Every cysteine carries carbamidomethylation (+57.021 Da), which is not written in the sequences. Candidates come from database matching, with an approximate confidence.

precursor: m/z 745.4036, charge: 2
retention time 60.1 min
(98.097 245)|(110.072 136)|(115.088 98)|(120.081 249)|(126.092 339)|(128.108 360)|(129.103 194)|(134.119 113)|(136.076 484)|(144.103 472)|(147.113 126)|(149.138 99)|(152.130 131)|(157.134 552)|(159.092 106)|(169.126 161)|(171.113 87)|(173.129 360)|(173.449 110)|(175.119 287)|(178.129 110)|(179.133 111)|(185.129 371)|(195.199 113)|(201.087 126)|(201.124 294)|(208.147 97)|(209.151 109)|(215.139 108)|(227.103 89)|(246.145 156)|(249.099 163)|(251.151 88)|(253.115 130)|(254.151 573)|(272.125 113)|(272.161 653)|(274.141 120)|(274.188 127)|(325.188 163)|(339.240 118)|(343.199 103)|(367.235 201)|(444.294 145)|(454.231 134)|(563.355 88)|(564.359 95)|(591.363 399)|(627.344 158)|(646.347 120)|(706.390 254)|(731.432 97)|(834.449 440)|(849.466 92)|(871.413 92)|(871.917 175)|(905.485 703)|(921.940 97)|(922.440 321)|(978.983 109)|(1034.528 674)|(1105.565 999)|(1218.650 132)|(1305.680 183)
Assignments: y1 +R at 175.119 | y2 +V at 274.188 | y4 +GI at 444.294 | y5 +F at 591.363 | y6 +D at 706.390 | y7 +Q at 834.449 | y8 +A at 905.485 | y9 +E at 1034.528 | y10 +A at 1105.565 | y11 +I at 1218.650 | y12 +S at 1305.680 | b2 +AL at 185.129 | b3 +S at 272.161 | b3-H2O at 254.151 | b4-H2O at 367.235 | a2 at 157.134 | internal-GI at 171.113 | internal-LS-CO at 173.129 | internal-AE at 201.087 | internal-LS at 201.124 | internal-AEA at 272.125 | immonium F at 120.081
Candidates, best first:
* ALSIAEAQDFGIVR | very high, 99%
Modified residues: none
Elemental formula: C66H108N18O21
Theoretical neutral mass: 1488.7936 Da
Intensity explained: 55%
Bonds covered: 11 of 13
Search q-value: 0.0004
Observed mass: 1488.793 Da
Order taken from the database: A1-L2, G11-I12

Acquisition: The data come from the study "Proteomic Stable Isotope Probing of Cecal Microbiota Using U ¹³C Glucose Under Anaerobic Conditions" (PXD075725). Sample details: organism: mouse cecal microbiota; treatment: 100% U-13C glucose labelling; medium: deoxygenated M9 medium with 0.3 g/L sodium thioglycolate; setting: anaerobic incubation. Protein cleavage by trypsin. The instrument was Orbitrap Fusion Lumos, and the fragmentation method was HCD.